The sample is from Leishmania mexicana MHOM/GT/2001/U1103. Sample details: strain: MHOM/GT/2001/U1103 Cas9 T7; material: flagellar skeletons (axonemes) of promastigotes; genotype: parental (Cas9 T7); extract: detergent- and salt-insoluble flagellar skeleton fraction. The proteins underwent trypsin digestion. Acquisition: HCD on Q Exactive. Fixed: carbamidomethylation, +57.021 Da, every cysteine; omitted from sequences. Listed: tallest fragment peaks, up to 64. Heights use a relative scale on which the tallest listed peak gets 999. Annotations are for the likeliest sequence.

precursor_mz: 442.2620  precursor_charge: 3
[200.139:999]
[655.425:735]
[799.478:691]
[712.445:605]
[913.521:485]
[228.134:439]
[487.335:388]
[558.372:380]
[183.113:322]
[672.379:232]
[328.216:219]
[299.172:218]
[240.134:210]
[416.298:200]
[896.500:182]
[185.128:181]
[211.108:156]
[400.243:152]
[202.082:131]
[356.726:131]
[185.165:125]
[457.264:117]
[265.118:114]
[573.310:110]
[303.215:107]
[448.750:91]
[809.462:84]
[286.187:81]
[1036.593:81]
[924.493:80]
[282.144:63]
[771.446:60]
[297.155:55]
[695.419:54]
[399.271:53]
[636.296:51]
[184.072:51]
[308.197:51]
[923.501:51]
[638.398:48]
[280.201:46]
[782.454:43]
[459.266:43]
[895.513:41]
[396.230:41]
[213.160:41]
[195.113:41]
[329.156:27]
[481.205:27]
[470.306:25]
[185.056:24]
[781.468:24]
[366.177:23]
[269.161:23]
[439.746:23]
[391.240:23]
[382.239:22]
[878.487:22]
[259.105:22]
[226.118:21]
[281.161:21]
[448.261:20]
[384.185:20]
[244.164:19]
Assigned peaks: 303.215 y2 | 416.298 y3 | 487.335 y4 | 558.372 y5 | 655.425 y6 | 328.216 y6^2 | 712.445 y7 | 356.726 y7^2 | 799.478 y8 | 400.243 y8^2 | 913.521 y9 | 457.264 y9^2 | 228.134 b2 | 299.172 b3 | 286.187 y2-17 | 399.271 y3-17 | 470.306 y4-17 | 638.398 y6-17 | 695.419 y7-17 | 781.468 y8-18 | 782.454 y8-17 | 391.240 y8-18^2 | 895.513 y9-18 | 896.500 y9-17 | 448.261 y9-18^2 | 448.750 y9-17^2 | 211.108 b2-17 | 281.161 b3-18 | 282.144 b3-17 | 200.139 a2 | 184.072 internal NS-18 | 185.128 internal LA | 202.082 internal NS | 226.118 internal GPA | 240.134 internal PAA | 259.105 internal NSG | 297.155 internal GPAA
Candidate: NLALNSGPAALKR - 99%
Modifications: none | Calculated monoisotopic mass: 1323.7623 Da | Precursor error: +1.4 ppm | Explained intensity: 81% | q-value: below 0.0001 | Precursor neutral mass: 1323.764 Da | Order taken from the database: N1-L2, K12-R13
Probably mixed in: IVVNLNGR, 2+, precursor 442.77. Ions: 213.160 b2 | 459.266 y4 | 573.310 y5 | 672.379 y6 | 771.446 y7